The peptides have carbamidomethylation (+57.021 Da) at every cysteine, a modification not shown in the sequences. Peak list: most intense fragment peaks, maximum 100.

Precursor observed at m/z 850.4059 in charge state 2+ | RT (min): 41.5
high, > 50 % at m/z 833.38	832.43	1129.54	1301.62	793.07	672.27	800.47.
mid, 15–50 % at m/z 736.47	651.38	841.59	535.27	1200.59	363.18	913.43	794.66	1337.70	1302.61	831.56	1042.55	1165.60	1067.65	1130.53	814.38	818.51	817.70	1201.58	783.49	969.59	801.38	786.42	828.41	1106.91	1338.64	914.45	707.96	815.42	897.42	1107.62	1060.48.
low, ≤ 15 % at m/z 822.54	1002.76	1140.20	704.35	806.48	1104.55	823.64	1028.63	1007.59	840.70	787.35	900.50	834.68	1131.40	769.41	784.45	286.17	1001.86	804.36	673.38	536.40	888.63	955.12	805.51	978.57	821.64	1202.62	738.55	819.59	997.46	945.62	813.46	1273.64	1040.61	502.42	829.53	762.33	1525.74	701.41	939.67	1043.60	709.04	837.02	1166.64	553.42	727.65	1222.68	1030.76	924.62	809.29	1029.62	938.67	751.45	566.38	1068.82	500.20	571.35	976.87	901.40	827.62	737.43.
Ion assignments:
363.18: y3
535.27: y5
672.27: y6
800.47: y7
913.43: y8
1042.55: y9
1129.54: y10
1200.59: y11
1301.62: y12
651.38: y12(2+)
707.96: y13(2+)
736.47: y14(2+)
793.07: y15(2+)
286.17: b3
500.20: b5
571.35: b6
900.50: b9
1028.63: b10
1165.60: b11
1222.68: b12
1337.70: b13
1525.74: b15
553.42: b6-H2O
769.41: b8-H2O
841.59: precursor-H2O(2+)
536.40: y5 iso1
673.38: y6 iso1
801.38: y7 iso1
901.40: b9 iso1
914.45: y8 iso1
1029.62: b10 iso1
1043.60: y9 iso1
1130.53: y10 iso1
1166.64: b11 iso1
1201.58: y11 iso1
1302.61: y12 iso1
1338.64: b13 iso1
What it could be:
- DLGITASELQHGDGMR | confident, 99%
PTMs: none
Elemental formula: C69H114N22O26S
Monoisotopic mass: 1698.7995 Da
Intensity explained: 51%
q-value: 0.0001
Precursor neutral mass: 1698.797 Da

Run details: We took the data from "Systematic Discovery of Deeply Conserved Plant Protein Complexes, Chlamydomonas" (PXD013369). This sample is of Chlamydomonas reinhardtii origin. Conditions of this sample: run type: fraction series; material: whole cells; fraction: 50. Proteolysis was carried out with trypsin. Fragmentation used: CID. Fragment m/z values are accurate only to about 0.5.